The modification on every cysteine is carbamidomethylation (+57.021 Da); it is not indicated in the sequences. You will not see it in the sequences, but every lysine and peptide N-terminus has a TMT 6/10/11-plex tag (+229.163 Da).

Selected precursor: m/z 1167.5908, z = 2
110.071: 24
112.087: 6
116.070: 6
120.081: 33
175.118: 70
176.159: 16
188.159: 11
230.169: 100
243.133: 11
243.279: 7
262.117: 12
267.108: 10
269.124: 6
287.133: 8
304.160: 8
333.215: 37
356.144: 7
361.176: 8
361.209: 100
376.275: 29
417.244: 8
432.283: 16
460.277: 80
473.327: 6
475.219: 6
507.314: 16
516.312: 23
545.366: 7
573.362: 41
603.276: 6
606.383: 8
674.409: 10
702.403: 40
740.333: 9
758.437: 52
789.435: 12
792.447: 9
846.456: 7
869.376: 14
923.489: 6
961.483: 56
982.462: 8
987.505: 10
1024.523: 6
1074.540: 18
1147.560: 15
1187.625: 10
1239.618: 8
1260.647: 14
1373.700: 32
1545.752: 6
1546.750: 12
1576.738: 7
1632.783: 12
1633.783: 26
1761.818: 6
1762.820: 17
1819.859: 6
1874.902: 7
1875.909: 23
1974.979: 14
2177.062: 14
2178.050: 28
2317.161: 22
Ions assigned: imm. R-NH3 = 112.09, y1 = 175.12, tag ion = 230.17, int. LE = 243.13, y2-NH3 = 287.13, y2 = 304.16, a1 = 333.22, b1 = 361.21, y3 = 417.24, a2 = 432.28, b2 = 460.28, y4 = 516.31, a3 = 545.37, b3 = 573.36, a4 = 674.41, b4 = 702.40, y6 = 758.44, b5 = 789.44, b6 = 846.46, b7 = 961.48, y9 = 987.51, y10 = 1074.54, b8 = 1147.56, y11 = 1187.63, b9 = 1260.65, y12 = 1373.70, y14 = 1545.75, b13 = 1576.74, y15 = 1632.78, y16 = 1761.82, y17 = 1874.90
Call: MVLESGDWLSGGDLEVIER (very strong, 99%)
Chemical formula: C99[13C]4H165N24[15N]O34S | Matched intensity: 66% | Bonds covered: 15 of 18 | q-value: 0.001 | Taxon: Nematostella vectensis | Neutral mass: 2333.167 Da

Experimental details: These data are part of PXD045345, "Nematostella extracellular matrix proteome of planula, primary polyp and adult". The sample originates from Nematostella vectensis. Sample details: material: decellularized mesoglea (extracellular matrix). Digestion: trypsin. The mass spectrometer was Q Exactive.